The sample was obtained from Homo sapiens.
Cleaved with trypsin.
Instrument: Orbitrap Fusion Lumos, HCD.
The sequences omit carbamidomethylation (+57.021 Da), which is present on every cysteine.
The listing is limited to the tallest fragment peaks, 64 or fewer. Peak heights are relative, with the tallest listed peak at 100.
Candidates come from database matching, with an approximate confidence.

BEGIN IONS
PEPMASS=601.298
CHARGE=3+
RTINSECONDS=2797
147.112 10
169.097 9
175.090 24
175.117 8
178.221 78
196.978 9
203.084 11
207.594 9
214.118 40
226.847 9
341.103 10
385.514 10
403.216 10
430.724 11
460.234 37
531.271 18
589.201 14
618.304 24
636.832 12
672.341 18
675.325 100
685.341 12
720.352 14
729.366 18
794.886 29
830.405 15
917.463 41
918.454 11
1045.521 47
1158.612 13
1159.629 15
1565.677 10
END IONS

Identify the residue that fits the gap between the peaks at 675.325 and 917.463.
The interval measures 242.138 and matches lysine (K) with a diglycine remnant of ubiquitin, residue mass 242.138.

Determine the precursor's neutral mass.
The calculation (m/z − 1.00728) × 3 returns 1800.872 Da.

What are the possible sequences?
AAAMANNLQK[GG]GSAGPMR - almost certain

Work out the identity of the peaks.
internal-AM-CO (175.090) | y1 (175.117) | internal-AM (203.084) | b3 (214.118) | y3 (403.216) | y4 (460.234) | y5 (531.271) | y6 (618.304) | y11++ (636.832) | y7 (675.325) | y12-NH3++ (685.341) | y13++ (729.366) | y14++ (794.886) | y15++ (830.405) | y8 (917.463) | y9 (1045.521) | y10 (1158.612)

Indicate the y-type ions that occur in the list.
y1, y3, y4, y5, y6, y7, y8, y9, y10, y11, y13, y14 and y15.

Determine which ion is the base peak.
m/z 675.325 = y7; the last 7 residues (GSAGPMR), charge 1+.